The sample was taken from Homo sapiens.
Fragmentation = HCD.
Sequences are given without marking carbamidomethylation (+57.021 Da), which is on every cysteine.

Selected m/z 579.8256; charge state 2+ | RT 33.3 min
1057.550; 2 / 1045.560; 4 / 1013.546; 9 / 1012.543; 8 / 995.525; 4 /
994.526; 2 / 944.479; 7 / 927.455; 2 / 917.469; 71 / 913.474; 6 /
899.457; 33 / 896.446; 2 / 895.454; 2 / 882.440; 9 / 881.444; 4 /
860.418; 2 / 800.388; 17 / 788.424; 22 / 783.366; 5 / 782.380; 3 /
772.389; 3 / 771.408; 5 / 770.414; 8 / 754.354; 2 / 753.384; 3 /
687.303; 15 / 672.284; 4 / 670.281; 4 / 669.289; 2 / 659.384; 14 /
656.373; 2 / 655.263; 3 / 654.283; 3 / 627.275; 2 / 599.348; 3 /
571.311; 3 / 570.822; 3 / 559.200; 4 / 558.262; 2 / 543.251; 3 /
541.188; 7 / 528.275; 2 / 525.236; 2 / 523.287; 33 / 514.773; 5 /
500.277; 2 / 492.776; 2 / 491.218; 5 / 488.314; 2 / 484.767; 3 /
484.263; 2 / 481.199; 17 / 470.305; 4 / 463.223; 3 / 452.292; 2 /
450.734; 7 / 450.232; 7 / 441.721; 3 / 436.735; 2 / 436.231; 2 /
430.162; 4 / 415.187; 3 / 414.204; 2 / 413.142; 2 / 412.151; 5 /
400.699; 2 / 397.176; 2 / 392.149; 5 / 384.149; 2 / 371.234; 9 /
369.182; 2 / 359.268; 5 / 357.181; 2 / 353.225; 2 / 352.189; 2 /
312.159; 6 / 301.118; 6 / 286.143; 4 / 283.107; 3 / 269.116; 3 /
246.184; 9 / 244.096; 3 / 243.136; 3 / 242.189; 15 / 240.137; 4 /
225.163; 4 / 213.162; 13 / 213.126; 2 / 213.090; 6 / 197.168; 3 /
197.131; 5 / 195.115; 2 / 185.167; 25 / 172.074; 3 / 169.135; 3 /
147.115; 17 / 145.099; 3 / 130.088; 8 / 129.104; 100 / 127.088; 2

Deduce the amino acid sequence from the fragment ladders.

Precursor neutral mass is 1157.637 Da (m/z 579.8256, charge state 2+).

y ions in order from the C-terminus, measured from water plus a proton (19.018):
y1 147.115: +128.097 = K
y2 246.184: +99.069 = V
y3 359.268: +113.084 = L/I
y4 488.314: +129.046 = E
y6 659.384: +171.070 = maybe G + N; order not shown
y7 788.424: +129.040 = E
y8 917.469: +129.045 = E
y9 1045.560: +128.091 = K
From the final y ion to the whole peptide (MH+): 113.08 = L/I

The b ions, taken from the N-terminus, build up from a proton (1.007):
b2 242.189: +241.182 = maybe K + L/I; order not shown
b3 371.234: +129.045 = E
b4 500.277: +129.043 = E
b(n) 800.388: +300.111 = maybe H + Y, or N + W; order not shown
b(n) 913.474: +113.086 = L/I
b(n) 1012.543: +99.069 = V
Delta mass, final b ion to full peptide (MH+ minus water): 128.09 = K

These steps get as far as LKEE<gap 171.070>ELVK, leaving the gaps open. Leu and Ile weigh the same, so both are written L.

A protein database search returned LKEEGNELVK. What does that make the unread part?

GN accounts for the 171.070 gap (calc. 171.064).
Peptide mass: 1157.629 Da (calculated).

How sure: 99%
Ions assigned: 129.104 -> y1-H2O, 130.088 -> y1-NH3, 147.115 -> y1, 172.074 -> internal-GN, 185.167 -> internal-LV-CO, 213.162 -> internal-LV, 225.163 -> b2-NH3, 242.189 -> b2, 243.136 -> internal-EL, 244.096 -> internal-NE, 246.184 -> y2, 283.107 -> internal-EGN-H2O, 301.118 -> internal-EGN, 353.225 -> b3-H2O, 357.181 -> internal-NEL, 359.268 -> y3, 371.234 -> b3, 400.699 -> b7 2+, 414.204 -> internal-GNEL, 430.162 -> internal-EEGN, 450.232 -> y8-H2O 2+, 450.734 -> y8-H2O 2+ 13C, 470.305 -> y4-H2O, 488.314 -> y4, 500.277 -> b4, 514.773 -> y9-NH3 2+, 523.287 -> y9 2+, 570.822 -> p-H2O 2+, 571.311 -> p-NH3 2+, 659.384 -> y6, 770.414 -> y7-H2O, 772.389 -> a7, 782.380 -> b7-H2O, 783.366 -> b7-NH3, 788.424 -> y7, 800.388 -> b7, 896.446 -> b8-NH3, 899.457 -> y8-H2O, 913.474 -> b8, 917.469 -> y8, 994.526 -> b9-H2O, 995.525 -> b9-NH3, 1012.543 -> b9, 1013.546 -> b9 13C, 1045.560 -> y9